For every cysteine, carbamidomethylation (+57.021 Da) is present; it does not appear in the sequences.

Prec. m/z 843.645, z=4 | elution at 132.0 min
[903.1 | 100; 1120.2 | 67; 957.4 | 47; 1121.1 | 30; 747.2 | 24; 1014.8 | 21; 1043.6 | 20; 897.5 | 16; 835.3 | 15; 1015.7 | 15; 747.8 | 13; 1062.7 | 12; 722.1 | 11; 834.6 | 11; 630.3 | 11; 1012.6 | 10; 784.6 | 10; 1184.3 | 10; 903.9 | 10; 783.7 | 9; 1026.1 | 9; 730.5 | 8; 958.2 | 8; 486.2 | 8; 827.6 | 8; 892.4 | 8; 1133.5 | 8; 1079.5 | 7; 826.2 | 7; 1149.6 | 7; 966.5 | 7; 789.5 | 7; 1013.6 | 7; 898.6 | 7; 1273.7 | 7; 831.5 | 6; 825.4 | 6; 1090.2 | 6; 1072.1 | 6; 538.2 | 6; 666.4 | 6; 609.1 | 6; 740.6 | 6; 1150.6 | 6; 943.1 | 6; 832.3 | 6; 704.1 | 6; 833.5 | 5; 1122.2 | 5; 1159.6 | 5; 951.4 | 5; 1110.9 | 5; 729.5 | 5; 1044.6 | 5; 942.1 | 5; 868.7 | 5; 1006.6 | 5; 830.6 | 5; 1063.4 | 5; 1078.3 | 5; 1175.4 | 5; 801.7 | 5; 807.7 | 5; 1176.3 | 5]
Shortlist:
1. WGSGDYPEIQPIGEDLKSEYEVWDDKSTK (0.90)
Mods: none
Calculated monoisotopic mass: 3370.5517 Da
Matched intensity: 44%
Bonds covered: 6 of 28
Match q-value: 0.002
Precursor neutral mass: 3370.551 Da
Peak identities: 1120.2: y(19)²⁺, 747.2: y(19)³⁺, 1184.3: y(20)²⁺, 903.1: y(23)³⁺, 957.4: y(24)³⁺, 1043.6: y(27)³⁺, 666.4: b(6), 892.4: b(8), 1133.5: b(10), 1014.8: y(26)³⁺ or y(17)²⁺, 1062.7: y(28)³⁺ or y(18)-H2O²⁺

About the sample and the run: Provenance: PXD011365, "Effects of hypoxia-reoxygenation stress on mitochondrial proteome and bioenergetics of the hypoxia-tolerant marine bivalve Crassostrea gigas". Organism(s): Magallana gigas. Recorded for this sample: material: gill mitochondria; extract: phosphoprotein-enriched mitochondrial proteins. Digest: trypsin. Spectra were acquired by CID fragmentation. Expect fragment mass errors of up to 0.5 m/z.